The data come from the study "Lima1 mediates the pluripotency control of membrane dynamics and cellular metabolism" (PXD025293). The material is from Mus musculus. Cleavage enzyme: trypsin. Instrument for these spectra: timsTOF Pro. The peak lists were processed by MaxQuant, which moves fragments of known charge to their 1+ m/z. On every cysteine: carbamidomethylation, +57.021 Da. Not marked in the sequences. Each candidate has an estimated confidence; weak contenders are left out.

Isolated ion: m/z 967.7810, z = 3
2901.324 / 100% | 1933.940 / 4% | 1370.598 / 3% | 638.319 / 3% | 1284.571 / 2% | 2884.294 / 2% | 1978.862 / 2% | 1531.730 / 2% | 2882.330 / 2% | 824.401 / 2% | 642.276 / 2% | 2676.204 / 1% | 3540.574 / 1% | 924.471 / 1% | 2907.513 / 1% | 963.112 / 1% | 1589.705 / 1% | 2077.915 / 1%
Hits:
1. PQGGGQLWVFGGEFASPDGEQFYHYK, uncertain, 60%
Observed mass: 2900.321 Da
Matched peaks:
y10^2: 642.276
y11: 1370.598
y17: 1978.862
y18: 2077.915
y24: 2676.204
b7: 638.319
b8: 824.401
b15: 1531.730
precursor: 2901.324